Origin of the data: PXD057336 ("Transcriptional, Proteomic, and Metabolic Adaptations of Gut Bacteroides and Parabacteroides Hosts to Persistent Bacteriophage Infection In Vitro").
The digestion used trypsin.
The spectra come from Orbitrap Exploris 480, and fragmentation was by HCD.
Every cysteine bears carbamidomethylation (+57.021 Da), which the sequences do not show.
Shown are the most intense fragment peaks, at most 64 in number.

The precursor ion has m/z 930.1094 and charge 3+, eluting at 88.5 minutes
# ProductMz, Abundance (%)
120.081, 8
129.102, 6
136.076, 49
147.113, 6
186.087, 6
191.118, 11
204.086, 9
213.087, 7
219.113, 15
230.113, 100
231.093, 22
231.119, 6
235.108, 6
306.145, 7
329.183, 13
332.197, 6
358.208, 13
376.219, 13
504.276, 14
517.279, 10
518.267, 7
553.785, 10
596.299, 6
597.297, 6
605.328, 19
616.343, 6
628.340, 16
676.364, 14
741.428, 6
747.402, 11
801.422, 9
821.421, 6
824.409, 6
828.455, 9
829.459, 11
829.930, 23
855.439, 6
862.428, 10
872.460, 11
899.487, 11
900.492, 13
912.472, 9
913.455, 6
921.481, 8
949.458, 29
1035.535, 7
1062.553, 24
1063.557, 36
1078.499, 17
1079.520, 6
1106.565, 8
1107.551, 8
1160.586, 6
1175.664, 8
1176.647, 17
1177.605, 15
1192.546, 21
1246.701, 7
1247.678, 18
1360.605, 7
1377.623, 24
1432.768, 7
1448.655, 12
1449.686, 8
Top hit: AFLNAVNAAYAAYAGQNESDAATGATQK
Reliability: 99%
Modified residues: none
Elemental formula: C120H182N34O43
Theoretical neutral mass: 2787.3100 Da
Precursor mass error: -1.3 ppm
Order not fixed by the main ion series: A1-F2, N4-A5, N7-A8, G15-Q16, G24-A25, T26-Q27
Fragment ions: 147.113: y1; 376.219: y3; 504.276: y5; 605.328: y6; 676.364: y7; 747.402: y8; 862.428: y9; 949.458: y10; 1078.499: y11; 1192.546: y12; 1377.623: y14; 1448.655: y15; 219.113: b2; 332.197: b3; 517.279: b5; 616.343: b6; 801.422: b8; 872.460: b9; 1035.535: b10; 1106.565: b11; 1177.605: b12; 129.102: y1-H2O; 358.208: y3-H2O; 1360.605: y14-NH3; 855.439: b9-NH3; 1160.586: b12-NH3; 191.118: a2; 186.087: internal NA; 230.113: internal TQ; 235.108: internal AY; 306.145: internal AAY; 120.081: immonium F; 136.076: immonium Y